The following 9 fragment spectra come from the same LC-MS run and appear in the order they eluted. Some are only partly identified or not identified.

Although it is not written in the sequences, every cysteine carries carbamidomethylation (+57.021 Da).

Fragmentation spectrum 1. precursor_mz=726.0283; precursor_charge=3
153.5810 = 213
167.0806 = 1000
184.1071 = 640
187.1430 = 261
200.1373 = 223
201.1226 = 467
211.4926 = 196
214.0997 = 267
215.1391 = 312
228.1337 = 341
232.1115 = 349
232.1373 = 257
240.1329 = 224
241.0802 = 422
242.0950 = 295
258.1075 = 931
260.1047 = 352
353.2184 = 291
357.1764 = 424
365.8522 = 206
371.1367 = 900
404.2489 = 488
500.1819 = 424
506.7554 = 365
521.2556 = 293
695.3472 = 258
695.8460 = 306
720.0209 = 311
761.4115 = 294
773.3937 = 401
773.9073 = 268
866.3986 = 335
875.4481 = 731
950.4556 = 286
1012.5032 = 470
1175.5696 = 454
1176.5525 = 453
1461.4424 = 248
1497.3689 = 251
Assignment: QMQEIGVTLYHNEEVSGIK selected as M+1 (90%)
Peak annotations: 187.1430 [internal-TL-CO], 201.1226 [internal-VT], 215.1391 [internal-TL], 232.1115 [a2], 242.0950 [b2-H2O], 258.1075 [internal-QE], 260.1047 [b2], 371.1367 [b3-NH3], 404.2489 [y4], 500.1819 [b4-NH3], 506.7554 [y9++], 695.3472 [y12++], 695.8460 [y12++ M+1], 720.0209 [p-NH3+++], 761.4115 [y7], 773.3937 [y14++], 875.4481 [y8], 1012.5032 [y9], 1175.5696 [y10]

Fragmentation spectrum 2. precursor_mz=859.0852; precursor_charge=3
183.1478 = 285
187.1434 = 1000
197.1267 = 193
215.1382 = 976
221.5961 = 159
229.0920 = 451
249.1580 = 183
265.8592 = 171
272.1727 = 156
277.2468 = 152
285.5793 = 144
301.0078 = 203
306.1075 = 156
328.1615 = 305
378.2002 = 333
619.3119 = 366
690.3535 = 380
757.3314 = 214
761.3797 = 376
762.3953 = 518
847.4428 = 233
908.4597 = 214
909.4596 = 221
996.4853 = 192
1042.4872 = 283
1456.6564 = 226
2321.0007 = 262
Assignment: TIYIPVDNSDHSNTAVDVGVQMAK selected as M+1 (60%); alternatively another sequence or form (40%)
Peak annotations: 187.1434 [a2], 197.1267 [b2-H2O], 215.1382 [b2], 378.2002 [b3], 1042.4872 [y20++], 1456.6564 [b13]

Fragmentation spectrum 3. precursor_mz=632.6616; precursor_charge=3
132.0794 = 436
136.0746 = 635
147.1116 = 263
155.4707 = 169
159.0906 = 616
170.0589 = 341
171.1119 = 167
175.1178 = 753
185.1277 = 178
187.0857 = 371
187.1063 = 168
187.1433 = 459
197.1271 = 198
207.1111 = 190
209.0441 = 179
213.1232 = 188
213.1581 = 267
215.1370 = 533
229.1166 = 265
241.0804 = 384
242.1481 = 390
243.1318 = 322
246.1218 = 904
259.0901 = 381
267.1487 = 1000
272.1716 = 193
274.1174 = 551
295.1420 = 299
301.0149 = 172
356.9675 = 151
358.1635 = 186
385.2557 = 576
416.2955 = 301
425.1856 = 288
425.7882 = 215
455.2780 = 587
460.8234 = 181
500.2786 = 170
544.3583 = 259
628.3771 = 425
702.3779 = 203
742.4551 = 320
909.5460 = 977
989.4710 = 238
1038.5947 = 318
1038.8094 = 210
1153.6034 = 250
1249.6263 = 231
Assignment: GALEEELDEPALKDLPR selected as M+1 (99%)
Peak annotations: 175.1178 [y1], 242.1481 [b3], 272.1716 [y2], 385.2557 [y3], 455.2780 [y8++], 500.2786 [y4], 628.3771 [y5], 909.5460 [y8], 1038.5947 [y9], 1153.6034 [y10]

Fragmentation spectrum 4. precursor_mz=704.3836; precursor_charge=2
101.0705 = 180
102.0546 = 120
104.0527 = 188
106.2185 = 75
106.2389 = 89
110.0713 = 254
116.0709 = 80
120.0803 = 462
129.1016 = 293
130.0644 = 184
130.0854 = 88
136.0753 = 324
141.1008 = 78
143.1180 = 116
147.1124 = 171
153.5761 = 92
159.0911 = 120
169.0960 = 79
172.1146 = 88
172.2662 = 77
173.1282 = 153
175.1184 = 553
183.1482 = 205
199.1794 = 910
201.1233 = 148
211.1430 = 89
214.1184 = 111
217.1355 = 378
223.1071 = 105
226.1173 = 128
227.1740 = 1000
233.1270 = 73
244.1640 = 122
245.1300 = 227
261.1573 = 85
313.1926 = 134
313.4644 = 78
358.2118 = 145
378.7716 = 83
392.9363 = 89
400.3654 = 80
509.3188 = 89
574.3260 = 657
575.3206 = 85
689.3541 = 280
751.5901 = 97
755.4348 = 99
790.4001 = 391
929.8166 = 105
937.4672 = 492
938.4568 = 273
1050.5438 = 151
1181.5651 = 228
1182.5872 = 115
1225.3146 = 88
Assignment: LIMLFTN[+0.9840]QASIR (95%)
Peak annotations: 101.0705 [immonium Q], 104.0527 [immonium M], 120.0803 [immonium F], 173.1282 [internal-SI-CO], 175.1184 [y1], 199.1794 [a2], 201.1233 [internal-SI], 217.1355 [internal-IM-CO], 227.1740 [b2], 245.1300 [internal-IM], 261.1573 [internal-LF], 358.2118 [b3], 574.3260 [y5], 689.3541 [y6], 790.4001 [y7], 937.4672 [y8], 1050.5438 [y9]

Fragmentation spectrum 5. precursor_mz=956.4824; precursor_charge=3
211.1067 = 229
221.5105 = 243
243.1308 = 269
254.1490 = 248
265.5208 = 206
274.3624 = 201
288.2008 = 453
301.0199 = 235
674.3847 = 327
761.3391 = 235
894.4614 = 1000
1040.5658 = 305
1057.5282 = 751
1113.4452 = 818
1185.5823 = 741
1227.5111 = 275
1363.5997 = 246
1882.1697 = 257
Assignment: ATVTETLVHCQATGLVQYGYGTVELR selected as M+1 (60%); alternatively another sequence or form (40%)
Peak annotations: 243.1308 [internal-EL], 254.1490 [b3-H2O], 288.2008 [y2], 674.3847 [y6], 894.4614 [y8], 1057.5282 [y9], 1185.5823 [y10]

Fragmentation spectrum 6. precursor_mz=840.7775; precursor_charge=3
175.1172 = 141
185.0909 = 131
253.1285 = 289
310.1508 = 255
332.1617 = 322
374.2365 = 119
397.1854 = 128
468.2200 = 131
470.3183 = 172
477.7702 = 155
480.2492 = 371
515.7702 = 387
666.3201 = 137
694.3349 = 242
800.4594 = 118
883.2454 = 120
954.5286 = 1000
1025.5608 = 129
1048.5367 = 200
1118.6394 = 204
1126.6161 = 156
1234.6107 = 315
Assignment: ATHLAGDPITAMLTTAPGNGAAIGGLK selected as M+1 (90%)
Peak annotations: 310.1508 [b3], 374.2365 [y4], 468.2200 [internal-PGNGAA], 477.7702 [y11++], 480.2492 [b10-H2O++], 515.7702 [b11-H2O++], 666.3201 [b7], 800.4594 [y9], 954.5286 [y11], 1025.5608 [y12], 1048.5367 [b11], 1126.6161 [y13]

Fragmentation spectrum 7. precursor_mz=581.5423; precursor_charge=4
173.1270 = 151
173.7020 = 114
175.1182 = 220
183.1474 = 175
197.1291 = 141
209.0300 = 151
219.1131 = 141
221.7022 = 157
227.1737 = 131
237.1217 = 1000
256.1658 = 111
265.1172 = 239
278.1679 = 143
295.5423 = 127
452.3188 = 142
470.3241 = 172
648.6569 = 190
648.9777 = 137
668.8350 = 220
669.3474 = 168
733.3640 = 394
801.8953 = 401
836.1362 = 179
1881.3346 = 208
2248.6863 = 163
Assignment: TYIAAAQHELELFEDSTARR selected as M+2 (90%)
Peak annotations: 175.1182 [y1], 237.1217 [a2], 256.1658 [internal-IAA], 265.1172 [b2], 648.6569 [y17+++], 733.3640 [y12++], 801.8953 [y13++]

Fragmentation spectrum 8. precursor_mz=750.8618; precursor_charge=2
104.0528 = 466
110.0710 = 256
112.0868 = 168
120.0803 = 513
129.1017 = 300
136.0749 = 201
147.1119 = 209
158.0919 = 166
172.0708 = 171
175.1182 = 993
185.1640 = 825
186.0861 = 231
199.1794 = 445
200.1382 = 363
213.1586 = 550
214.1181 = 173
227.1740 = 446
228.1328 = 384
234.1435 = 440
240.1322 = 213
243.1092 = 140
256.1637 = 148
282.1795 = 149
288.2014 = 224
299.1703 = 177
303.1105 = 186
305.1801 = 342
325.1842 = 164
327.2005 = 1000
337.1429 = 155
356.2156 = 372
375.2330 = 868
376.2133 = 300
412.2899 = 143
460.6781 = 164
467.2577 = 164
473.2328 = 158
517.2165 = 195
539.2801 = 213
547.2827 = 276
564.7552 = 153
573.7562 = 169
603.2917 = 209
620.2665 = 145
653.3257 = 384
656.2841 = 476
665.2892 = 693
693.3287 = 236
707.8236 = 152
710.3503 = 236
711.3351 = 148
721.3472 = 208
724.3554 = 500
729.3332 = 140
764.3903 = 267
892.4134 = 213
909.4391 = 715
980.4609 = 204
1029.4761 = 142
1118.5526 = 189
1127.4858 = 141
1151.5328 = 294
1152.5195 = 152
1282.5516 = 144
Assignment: LLEIIGVYGDSLR + an iron(III) ion in place of three protons (+52.911 Da) (site open) (90%)
Peak annotations: 112.0868 [immonium R-NH3], 136.0749 [immonium Y], 158.0919 [y1-NH3], 175.1182 [y1], 199.1794 [a2], 227.1740 [b2], 288.2014 [y2], 375.2330 [y3], 473.2328 [y4-NH3], 547.2827 [y5], 710.3503 [y6]

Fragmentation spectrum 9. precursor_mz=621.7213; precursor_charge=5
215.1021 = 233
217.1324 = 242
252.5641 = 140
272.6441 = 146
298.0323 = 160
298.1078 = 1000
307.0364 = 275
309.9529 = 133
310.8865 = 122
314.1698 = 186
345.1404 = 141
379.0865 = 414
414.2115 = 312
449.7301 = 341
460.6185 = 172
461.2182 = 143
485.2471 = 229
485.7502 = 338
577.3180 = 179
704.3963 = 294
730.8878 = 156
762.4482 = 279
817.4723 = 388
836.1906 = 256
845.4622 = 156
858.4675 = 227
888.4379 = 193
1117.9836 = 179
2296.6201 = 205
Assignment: HPQHVVEAALAGGHICTM[+15.9949]PFAVFQQLVK selected as M+3 (60%); alternatively another sequence or form (40%)
Peak annotations: 414.2115 [b7++], 449.7301 [b8++], 485.2471 [b9++], 485.7502 [b9++ M+1], 577.3180 [b11++], 762.4482 [y6]

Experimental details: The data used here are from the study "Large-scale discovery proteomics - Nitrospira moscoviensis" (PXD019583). Organism(s): Nitrospira moscoviensis. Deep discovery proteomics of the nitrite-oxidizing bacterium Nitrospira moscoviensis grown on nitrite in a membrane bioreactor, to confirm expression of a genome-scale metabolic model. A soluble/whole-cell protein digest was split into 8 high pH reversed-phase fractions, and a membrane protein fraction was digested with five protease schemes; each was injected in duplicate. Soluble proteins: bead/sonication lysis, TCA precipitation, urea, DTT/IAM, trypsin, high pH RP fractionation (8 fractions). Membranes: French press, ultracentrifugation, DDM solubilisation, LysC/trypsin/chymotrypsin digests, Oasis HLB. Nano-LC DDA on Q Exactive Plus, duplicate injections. The sample: run type: fraction series; strain: M-1; genome: NZ_CP011801.1; material: cells; medium: NOB mineral salts medium with nitrite; setting: membrane bioreactor, steady state; extract: soluble protein fraction, high pH reversed-phase fractionated; fraction: high pH fraction 8. Digested with trypsin.